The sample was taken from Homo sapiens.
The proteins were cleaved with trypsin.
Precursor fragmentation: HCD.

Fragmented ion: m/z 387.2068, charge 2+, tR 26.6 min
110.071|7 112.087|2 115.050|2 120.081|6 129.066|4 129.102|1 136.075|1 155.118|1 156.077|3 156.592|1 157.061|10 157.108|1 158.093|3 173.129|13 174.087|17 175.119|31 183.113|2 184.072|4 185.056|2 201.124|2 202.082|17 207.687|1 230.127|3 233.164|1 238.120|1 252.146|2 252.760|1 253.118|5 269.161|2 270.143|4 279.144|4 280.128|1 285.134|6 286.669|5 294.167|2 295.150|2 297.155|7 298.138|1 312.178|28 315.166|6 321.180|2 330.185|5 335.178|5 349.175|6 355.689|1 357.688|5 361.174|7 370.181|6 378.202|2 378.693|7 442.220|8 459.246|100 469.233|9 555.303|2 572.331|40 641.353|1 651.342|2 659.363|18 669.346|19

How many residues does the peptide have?
The peptide is 6 residues long.

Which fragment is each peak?
y1 +R 175.119
y2 +H 312.178
y3 +F 459.246
y4 +I 572.331
y4++ 286.669
y5 +S 659.363
y5++ 330.185
b2 +NS 202.082
b3 +I 315.166
y1-H2O 157.108
y1-NH3 158.093
y2-H2O 294.167
y2-NH3 295.150
y3-NH3 442.220
y4-NH3 555.303
y5-H2O 641.353
y5-H2O++ 321.180
b2-H2O 184.072
b2-NH3 185.056
b3-H2O 297.155
b3-NH3 298.138
a2 174.087
precursor-H2O++ 378.202
precursor-NH3++ 378.693
internal-SI-CO 173.129
internal-SI-H2O 183.113
internal-SI 201.124
internal-FH 285.134
imm(H) 110.071
imm(R-NH3) 112.087
imm(F) 120.081

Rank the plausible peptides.
NSIFHR, 98%

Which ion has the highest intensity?
m/z 459.246 is labelled y3, which refers to the last 3 residues (FHR), charge 1+.

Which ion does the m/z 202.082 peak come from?
That peak, m/z 202.082, is b2: the first 2 residues (NS), charge 1+.

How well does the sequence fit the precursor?
The theoretical value, m/z 387.2063, yields a relative error of +1.3 ppm.